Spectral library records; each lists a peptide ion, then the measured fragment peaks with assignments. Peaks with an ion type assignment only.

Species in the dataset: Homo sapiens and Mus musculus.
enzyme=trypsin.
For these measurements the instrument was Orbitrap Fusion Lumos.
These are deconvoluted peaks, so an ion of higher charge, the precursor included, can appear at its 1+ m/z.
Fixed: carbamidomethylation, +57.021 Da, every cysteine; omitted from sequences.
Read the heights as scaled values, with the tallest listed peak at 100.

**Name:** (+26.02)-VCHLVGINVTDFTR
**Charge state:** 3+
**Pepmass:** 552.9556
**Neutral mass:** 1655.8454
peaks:
143.118:12 "int GI-CO";
158.092:4 "y1-NH3";
171.113:3 "int GI";
175.119:15 "y1";
186.123:10 "int NV-CO";
214.119:2 "int NV";
217.082:4 "int TD";
223.156:3 "int HL-CO";
228.135:2 "int IN";
249.124:2 "int FT";
251.150:4 "int HL";
258.127:7 "a2";
259.141:9 "y2-NH3";
268.636:5 "b4^2+";
276.165:5 "y2";
285.157:5 "int GIN";
286.122:16 "b2";
346.681:9 "b6^2+";
364.151:2 "int TDF";
395.189:3 "a3";
406.209:6 "y3-NH3";
423.181:68 "b3";
423.237:50 "y3";
460.244:6 "b8^2+";
508.271:18 "a4";
521.240:2 "y4-NH3";
536.266:65 "b4";
538.263:44 "y4";
621.297:2 "y5-H2O";
622.288:2 "y5-NH3";
635.335:30 "b5";
639.311:100 "y5";
692.356:67 "b6";
738.380:27 "y6";
777.445:16 "a7";
805.438:14 "b7";
835.398:10 "y7-NH3";
852.421:37 "y7";
919.481:21 "b8";
1005.495:5 "y9-NH3";
1022.523:5 "y9"
Certainty: fairly confident

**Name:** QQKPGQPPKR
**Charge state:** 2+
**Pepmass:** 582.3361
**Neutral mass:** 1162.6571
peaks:
175.119:9 "y1";
239.114:12 "b2-H2O";
240.098:3 "b2-NH3";
257.125:3 "b2";
283.141:2 "int PGQ";
323.209:2 "int PPK";
367.209:8 "b3-H2O";
400.269:1 "y3";
480.294:3 "y4-NH3";
497.320:19 "y4";
625.381:1 "y5";
649.336:1 "b6-H2O";
682.402:5 "y6";
779.452:100 "y7";
907.547:26 "y8"
Certainty: confident

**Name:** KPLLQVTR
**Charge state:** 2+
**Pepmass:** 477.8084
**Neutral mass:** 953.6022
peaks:
101.107:1 "a1";
158.093:1 "y1-NH3";
175.119:7 "y1";
183.150:11 "int PL-CO";
208.145:1 "b2-H2O";
209.129:2 "b2-NH3";
211.145:9 "int PL";
226.156:4 "b2";
242.151:2 "int LQ";
259.141:2 "y2-NH3";
276.168:2 "y2";
321.230:5 "b3-H2O";
322.214:1 "b3-NH3";
324.230:3 "int PLL";
339.241:2 "b3";
341.219:6 "int LQV";
355.236:1 "int LLQ";
358.211:1 "y3-NH3";
375.236:4 "y3";
452.290:3 "int PLLQ";
468.805:5 "precursor-H2O^2+";
485.284:1 "y4-H2O";
486.270:2 "y4-NH3";
503.296:13 "y4";
551.358:2 "int PLLQV";
616.380:33 "y5";
729.464:34 "y6";
809.488:3 "y7-NH3";
826.516:100 "y7";
954.617:15 "precursor"
Certainty: confident